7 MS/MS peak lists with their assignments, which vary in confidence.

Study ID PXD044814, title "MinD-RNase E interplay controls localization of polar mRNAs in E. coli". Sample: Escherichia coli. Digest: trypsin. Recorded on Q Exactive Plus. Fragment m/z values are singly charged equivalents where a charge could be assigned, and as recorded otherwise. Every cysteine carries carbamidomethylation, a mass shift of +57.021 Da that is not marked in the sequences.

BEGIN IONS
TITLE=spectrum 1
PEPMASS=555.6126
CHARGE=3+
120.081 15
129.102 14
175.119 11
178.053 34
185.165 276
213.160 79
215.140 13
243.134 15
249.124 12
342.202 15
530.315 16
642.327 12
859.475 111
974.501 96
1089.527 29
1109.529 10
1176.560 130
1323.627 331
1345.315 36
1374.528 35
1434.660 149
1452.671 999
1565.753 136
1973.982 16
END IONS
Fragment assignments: 175.119 -> y1; 530.315 -> y4; 859.475 -> y7; 974.501 -> y8; 1089.527 -> y9; 1176.560 -> y10; 1323.627 -> y11; 1452.671 -> y12; 1565.753 -> y13; 213.160 -> b2; 342.202 -> b3; 642.327 -> y5-NH3; 1434.660 -> y12-H2O; 185.165 -> a2; 215.140 -> int IE-CO; 243.134 -> int IE; 120.081 -> imm(F)
Likeliest peptide: VIEFSDDSIEARQR (secure, 99%)
Matched intensity: 94%
Precursor neutral mass: 1663.816 Da

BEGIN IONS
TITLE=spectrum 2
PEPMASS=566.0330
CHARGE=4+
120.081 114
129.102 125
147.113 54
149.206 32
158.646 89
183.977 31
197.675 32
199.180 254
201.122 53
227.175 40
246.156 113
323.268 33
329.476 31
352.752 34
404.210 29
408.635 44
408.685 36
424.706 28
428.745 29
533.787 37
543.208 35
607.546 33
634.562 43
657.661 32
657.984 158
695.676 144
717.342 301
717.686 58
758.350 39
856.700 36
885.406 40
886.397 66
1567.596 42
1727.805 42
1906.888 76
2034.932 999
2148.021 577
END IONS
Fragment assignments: 147.113 -> y1; 758.350 -> y12^2; 2034.932 -> y16; 2148.021 -> y17; 227.175 -> b2; 129.102 -> y1-H2O; 199.180 -> a2; 120.081 -> imm(F)
Likeliest peptide: ILESFRPEERFPM[Oxidation]MSTFK (outside chance, 30%) / ILESFRPEERFPMM[Oxidation]STFK (outside chance, 25%) / anything else (uncertain, 45%)
The doubt is over which residue is modified.
Precursor neutral mass: 2260.103 Da

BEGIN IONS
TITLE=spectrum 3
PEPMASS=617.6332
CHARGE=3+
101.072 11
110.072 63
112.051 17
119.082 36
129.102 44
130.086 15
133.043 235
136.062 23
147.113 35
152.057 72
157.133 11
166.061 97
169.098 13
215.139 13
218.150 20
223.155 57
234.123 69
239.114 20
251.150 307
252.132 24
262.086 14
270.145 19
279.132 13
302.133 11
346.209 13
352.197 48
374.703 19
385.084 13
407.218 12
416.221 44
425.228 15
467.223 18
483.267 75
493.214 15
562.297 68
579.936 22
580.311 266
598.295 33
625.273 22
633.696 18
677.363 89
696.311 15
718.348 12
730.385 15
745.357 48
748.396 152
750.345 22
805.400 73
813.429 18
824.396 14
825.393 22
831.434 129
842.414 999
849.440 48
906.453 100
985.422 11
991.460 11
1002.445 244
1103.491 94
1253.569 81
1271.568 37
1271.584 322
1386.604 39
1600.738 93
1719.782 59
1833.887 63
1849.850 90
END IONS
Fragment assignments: 147.113 -> y1; 750.345 -> y12^2; 1600.738 -> y13; 579.936 -> y14^3; 251.150 -> b2; 352.197 -> b3; 129.102 -> y1-H2O; 130.086 -> y1-NH3; 730.385 -> y7-CH4SO; 718.348 -> y12-CH4SO^2; 1719.782 -> y14-H2O; 223.155 -> a2; 110.072 -> imm(H)
Likeliest peptide: IHTRDMRM[Oxidation]M[Oxidation]GGLWSK (outside chance, 25%) / IHTRDM[Oxidation]RMM[Oxidation]GGLWSK (outside chance, 20%) / IHTRDM[Oxidation]RM[Oxidation]MGGLWSK (outside chance, 15%) / anything else (uncertain, 40%)
The doubt is over which residue is modified.
Precursor neutral mass: 1849.878 Da

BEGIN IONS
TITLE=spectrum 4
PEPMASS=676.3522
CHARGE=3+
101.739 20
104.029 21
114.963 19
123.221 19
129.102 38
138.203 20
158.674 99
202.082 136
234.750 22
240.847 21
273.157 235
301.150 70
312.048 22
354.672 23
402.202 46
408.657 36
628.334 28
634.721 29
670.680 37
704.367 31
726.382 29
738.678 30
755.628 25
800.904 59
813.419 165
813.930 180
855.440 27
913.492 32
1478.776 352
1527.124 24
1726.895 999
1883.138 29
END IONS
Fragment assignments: 704.367 -> y12^2; 1478.776 -> y13; 813.419 -> y14^2; 1726.895 -> y15; 913.492 -> y16^2; 628.334 -> y17^3; 202.082 -> b3; 301.150 -> b4; 402.202 -> b5; 129.102 -> y1-H2O; 855.440 -> y15-NH3^2; 273.157 -> a4; 670.680 -> precursor-NH3^3
Likeliest peptide: SGGVTFAARPQDHSQKVNK (probable, 90%)
Matched intensity: 75%
Precursor neutral mass: 2026.035 Da

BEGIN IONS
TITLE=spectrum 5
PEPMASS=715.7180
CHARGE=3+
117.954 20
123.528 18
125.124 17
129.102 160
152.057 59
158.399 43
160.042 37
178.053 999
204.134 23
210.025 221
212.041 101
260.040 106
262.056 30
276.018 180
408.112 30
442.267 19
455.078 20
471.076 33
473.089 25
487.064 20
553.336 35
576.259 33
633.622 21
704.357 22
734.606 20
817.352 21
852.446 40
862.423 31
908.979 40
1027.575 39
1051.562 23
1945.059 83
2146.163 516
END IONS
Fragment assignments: 204.134 -> y2; 576.259 -> y6; 704.357 -> y7; 862.423 -> y9; 852.446 -> y17^2; 908.979 -> y18^2; 1945.059 -> y19; 442.267 -> b4; 129.102 -> y1-H2O; 1051.562 -> b10-H2O
Likeliest peptide: AEKINALETVTIASKAGDEGK (probable, 90%)
Matched intensity: 15%
Precursor neutral mass: 2144.132 Da

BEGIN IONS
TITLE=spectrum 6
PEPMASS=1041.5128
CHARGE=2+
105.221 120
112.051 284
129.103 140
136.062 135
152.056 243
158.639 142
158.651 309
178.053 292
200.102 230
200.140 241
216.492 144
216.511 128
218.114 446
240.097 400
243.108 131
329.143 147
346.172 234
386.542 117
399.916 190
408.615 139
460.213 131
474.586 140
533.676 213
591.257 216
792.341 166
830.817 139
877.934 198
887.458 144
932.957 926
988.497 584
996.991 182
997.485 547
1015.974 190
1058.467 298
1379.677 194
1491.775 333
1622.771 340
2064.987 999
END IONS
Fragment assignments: 218.114 -> y2; 346.172 -> y3; 460.213 -> y4; 591.257 -> y5; 200.140 -> b2; 1491.775 -> b13; 932.957 -> b16^2; 996.991 -> b17^2; 200.102 -> y2-H2O; 329.143 -> y3-NH3; 997.485 -> y17-NH3^2
Likeliest peptide: AKVTEKETTFNELMNQQA (probable, 90%)
Matched intensity: 36%
Precursor neutral mass: 2081.011 Da

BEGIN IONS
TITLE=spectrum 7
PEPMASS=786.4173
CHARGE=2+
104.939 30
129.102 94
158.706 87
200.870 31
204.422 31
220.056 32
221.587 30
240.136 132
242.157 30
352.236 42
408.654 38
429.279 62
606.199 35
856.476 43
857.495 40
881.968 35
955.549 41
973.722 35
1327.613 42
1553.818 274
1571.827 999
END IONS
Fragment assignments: 429.279 -> y4; 856.476 -> y8; 955.549 -> y9; 129.102 -> y1-H2O; 240.136 -> b2-H2O; 1571.827 -> precursor
Likeliest peptide: EKTEEVIAENPGKK (uncertain, 60%) / anything else (uncertain, 40%)
Precursor neutral mass: 1570.820 Da